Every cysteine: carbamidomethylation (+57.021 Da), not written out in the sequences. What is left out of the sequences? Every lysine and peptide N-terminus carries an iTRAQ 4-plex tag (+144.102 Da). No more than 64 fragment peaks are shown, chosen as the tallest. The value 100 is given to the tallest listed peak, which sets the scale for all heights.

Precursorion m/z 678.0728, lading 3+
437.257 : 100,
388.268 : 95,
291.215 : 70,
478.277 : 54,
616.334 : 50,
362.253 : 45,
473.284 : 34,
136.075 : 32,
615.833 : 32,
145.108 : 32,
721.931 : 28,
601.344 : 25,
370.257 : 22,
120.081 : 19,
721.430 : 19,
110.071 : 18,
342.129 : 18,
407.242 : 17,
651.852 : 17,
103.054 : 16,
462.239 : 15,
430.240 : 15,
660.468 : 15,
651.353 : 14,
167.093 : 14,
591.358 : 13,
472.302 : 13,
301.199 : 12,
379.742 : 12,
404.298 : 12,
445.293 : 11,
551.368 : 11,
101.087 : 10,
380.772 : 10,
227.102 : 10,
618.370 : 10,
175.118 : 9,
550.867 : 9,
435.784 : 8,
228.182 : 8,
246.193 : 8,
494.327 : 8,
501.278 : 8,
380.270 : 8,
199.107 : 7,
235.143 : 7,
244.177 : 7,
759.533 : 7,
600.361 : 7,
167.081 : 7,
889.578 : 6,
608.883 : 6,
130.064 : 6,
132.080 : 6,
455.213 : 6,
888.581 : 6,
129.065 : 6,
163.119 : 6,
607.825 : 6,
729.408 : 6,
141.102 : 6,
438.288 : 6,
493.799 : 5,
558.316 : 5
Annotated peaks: 136.075 -> imm(Y) | 145.108 -> tag ion | 244.177 -> b1 | 291.215 -> y1 | 342.129 -> int(PED) | 370.257 -> y2-H2O | 380.270 -> y4++ | 388.268 -> y2 | 407.242 -> b2 | 435.784 -> y5-H2O++ | 455.213 -> int(LPED) | 478.277 -> b3 | 494.327 -> y6++ | 550.867 -> y7++ | 551.368 -> y7++ isotope | 591.358 -> b4 | 660.468 -> y3 | 721.430 -> y10++ | 721.931 -> y10++ isotope | 759.533 -> y4 | 888.581 -> y5 | 889.578 -> y5 isotope
Proposed sequence: VYALPEDLVEVKPK (prob. 99%)
Modified residues: only the fixed ones; Chemical formula: C87[13C]9H158N19[15N]3O25; Share of listed intensity explained: 43%; Source protein: Plastin-3 (PLS3, P13797)

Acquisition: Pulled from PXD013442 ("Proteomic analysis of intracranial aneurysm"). The biological source of the sample is Homo sapiens. Digestion: trypsin. Instrument: LTQ Orbitrap; fragmentation: HCD.